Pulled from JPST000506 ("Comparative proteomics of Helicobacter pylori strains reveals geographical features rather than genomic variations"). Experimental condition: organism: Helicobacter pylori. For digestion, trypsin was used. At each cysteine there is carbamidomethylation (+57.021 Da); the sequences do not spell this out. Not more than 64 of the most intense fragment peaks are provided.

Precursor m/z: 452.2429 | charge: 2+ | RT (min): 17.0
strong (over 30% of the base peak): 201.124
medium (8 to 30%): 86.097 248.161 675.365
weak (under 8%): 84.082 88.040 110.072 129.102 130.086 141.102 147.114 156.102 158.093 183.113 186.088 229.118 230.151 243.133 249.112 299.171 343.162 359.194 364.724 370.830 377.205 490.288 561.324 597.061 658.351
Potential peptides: {"DINALETK": "99%"}
Modified residues: none
Chemical formula: C38H66N10O15
Calculated monoisotopic mass: 902.4709 Da
Mass error: +0.4 ppm
Neutral mass: 902.471 Da
What each peak is:
K-NH3 immonium	84.08
L/I immonium	86.10
a(1)	88.04
y(1)-H2O	129.10
y(1)-NH3	130.09
y(1)	147.11
internal NA-CO	158.09
internal NA	186.09
a(2)	201.12
b(2)	229.12
y(2)-H2O	230.15
internal LE	243.13
y(2)	248.16
internal INA	299.17
b(3)	343.16
y(3)-H2O	359.19
y(3)	377.21
y(4)	490.29
y(5)	561.32
y(6)	675.37